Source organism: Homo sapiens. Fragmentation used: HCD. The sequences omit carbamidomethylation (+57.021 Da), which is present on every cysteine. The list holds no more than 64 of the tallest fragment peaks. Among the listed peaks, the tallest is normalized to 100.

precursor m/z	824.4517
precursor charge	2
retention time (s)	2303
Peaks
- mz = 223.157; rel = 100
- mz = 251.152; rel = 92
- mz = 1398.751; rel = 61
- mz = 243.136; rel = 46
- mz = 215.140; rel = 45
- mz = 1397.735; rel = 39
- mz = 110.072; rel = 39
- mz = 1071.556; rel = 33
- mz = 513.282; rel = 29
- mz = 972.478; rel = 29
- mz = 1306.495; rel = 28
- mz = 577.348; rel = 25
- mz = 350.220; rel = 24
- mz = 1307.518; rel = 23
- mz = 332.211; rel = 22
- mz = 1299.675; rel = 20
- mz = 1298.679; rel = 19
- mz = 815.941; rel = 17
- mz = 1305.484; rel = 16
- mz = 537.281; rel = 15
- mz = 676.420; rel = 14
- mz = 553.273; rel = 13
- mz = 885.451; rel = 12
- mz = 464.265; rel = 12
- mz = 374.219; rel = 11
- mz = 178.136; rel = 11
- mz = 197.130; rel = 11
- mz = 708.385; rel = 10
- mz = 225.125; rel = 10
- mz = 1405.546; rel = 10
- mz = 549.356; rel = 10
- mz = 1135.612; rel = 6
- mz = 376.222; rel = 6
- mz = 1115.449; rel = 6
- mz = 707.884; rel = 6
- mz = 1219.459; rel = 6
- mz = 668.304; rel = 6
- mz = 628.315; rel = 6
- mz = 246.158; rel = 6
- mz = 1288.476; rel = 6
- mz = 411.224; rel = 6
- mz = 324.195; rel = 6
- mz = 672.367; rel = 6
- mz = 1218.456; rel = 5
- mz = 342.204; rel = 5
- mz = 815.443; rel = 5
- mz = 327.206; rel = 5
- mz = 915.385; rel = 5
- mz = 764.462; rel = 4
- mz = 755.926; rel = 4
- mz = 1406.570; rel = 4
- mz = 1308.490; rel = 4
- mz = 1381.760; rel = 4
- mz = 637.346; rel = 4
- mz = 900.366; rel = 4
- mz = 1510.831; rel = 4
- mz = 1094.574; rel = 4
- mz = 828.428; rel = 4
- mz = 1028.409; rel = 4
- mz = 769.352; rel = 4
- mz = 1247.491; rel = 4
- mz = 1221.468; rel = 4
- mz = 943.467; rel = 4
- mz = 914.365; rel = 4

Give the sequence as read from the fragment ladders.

The precursor at m/z 824.4517 with charge 2+ has a neutral mass of 1646.889 Da.

The y ladder begins at 19.018 (water plus a proton) and is read from the C-terminus:
y? 376.222: +357.204 = a stretch that the mass alone does not identify
y? 513.282: +137.060 = H
y? 628.315: +115.033 = a mass that would fit D
y? 828.428: +200.113 = a mass that would fit L/I + S, or T + V
y? 885.451: +57.023 = G
y? 972.478: +87.027 = S
y? 1071.556: +99.078 = V
y? 1298.679: +227.123 = a mass that would fit A + R, or L/I + N, or Q + V
y? 1397.735: +99.056 = V
y? 1510.831: +113.096 = L/I
Last y ion to MH+: 137.07 = H

b fragments, read from the N-terminus, starting with one proton (1.007):
b2 251.152: +250.145 = a mass that would fit H + L/I
b3 350.220: +99.068 = V
b4 464.265: +114.045 = N
b5 577.348: +113.083 = L/I
b6 676.420: +99.072 = V
b? 1135.612: +459.192 = a stretch that the mass alone does not identify

Reading, N- to C-terminus: HLVNLVSG{200.113}{115.033}H{357.204} (unresolved stretches are given as masses). Any L could be I.

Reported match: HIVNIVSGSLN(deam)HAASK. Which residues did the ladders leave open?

200.113 = SL (calculated 200.116)
115.033 = N(deam) (calculated 115.027)
357.204 = AASK (calculated 357.201)
Its calculated mass is 1646.874 Da, and the precursor gives 1646.889.

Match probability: 99%
Labelled peaks: [(223.157, "a(2)"), (251.152, "b(2)"), (1397.735, "y(14)"), (110.072, "H immonium"), (1071.556, "y(11)"), (513.282, "y(5)"), (972.478, "y(10)"), (577.348, "b(5)"), (350.220, "b(3)"), (332.211, "b(3)-H2O"), (1299.675, "y(13) 13C"), (1298.679, "y(13)"), (815.941, "precursor-NH3(2+)"), (676.420, "b(6)"), (885.451, "y(9)"), (464.265, "b(4)"), (708.385, "b(14)(2+) 13C"), (549.356, "a(5)"), (1135.612, "b(11)"), (376.222, "y(4)"), (707.884, "b(14)(2+)"), (628.315, "y(6)"), (672.367, "b(13)(2+)"), (815.443, "precursor-H2O(2+)"), (327.206, "internal IVN"), (755.926, "y(15)(2+)"), (1510.831, "y(15)"), (828.428, "y(8)")]